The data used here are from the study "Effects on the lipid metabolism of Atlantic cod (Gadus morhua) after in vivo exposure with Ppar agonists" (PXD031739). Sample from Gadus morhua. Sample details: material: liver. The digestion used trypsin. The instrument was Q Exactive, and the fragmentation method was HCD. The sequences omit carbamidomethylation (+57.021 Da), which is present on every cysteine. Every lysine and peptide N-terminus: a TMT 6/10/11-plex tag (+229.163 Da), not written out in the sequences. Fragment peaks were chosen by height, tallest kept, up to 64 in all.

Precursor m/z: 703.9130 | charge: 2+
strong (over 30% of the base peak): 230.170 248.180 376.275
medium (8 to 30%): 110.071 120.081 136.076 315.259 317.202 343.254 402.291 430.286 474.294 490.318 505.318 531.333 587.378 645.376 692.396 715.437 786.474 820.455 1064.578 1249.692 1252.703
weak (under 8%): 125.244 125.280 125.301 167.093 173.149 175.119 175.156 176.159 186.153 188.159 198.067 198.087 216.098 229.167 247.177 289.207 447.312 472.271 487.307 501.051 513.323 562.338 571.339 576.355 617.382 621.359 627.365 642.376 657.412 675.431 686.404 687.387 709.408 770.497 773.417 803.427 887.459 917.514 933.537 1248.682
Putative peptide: IMIQAMNK
Probability: 90%
Elemental formula: C56[13C]8H113N13[15N]2O15S2 | Calculated monoisotopic mass: 1405.8191 Da | Error: -5.4 ppm | Cleavages seen: 7 of 7 | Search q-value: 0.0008 | Order not fixed by the main ion series: none
Peaks accounted for:
* 230.170 = cleaved tag
* 315.259 = a1
* 343.254 = b1
* 376.275 = y1
* 474.294 = b2
* 490.318 = y2
* 587.378 = b3
* 621.359 = y3
* 692.396 = y4
* 715.437 = b4
* 786.474 = b5
* 803.427 = y5-NH3
* 820.455 = y5
* 917.514 = b6
* 933.537 = y6
* 1064.578 = y7